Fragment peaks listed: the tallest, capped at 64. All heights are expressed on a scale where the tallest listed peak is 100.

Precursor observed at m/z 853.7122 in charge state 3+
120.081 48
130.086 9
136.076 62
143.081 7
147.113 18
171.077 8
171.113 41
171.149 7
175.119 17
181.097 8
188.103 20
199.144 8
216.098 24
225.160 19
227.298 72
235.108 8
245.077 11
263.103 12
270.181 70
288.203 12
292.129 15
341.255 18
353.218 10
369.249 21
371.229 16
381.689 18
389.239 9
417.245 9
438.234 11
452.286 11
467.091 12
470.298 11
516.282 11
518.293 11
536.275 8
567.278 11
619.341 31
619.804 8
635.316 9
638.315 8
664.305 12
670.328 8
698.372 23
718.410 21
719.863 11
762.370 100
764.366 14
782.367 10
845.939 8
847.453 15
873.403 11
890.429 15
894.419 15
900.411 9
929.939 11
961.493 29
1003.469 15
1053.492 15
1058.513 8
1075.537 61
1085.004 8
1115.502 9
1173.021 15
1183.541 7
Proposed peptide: NTPSGPVEAFDFDEYQPEM[+15.9949]LEK
Confidence in the match: 0.90
Modifications: oxidation on M19; Elemental formula: C113H163N25O41S; Precursor mass error: -0.4 ppm; Explained intensity: 37%; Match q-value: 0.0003; Measured neutral mass: 2558.115 Da
Fragment ions: 147.113 = y1; 389.239 = y3; 536.275 = y4; 762.370 = y6; 381.689 = y6++; 890.429 = y7; 1053.492 = y8; 216.098 = b2; 782.367 = b8; 1115.502 = b11; 130.086 = y1-NH3; 371.229 = y3-H2O; 698.372 = y6-CH4SO; 873.403 = y7-NH3; 635.316 = b7-H2O; 188.103 = a2; 438.234 = PSGPV internal; 567.278 = PSGPVE internal; 120.081 = immonium F; 136.076 = immonium Y

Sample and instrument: Source organism: Homo sapiens. Enzyme used for proteolysis: trypsin. Instrument = Orbitrap Exploris 480; fragmentation = HCD.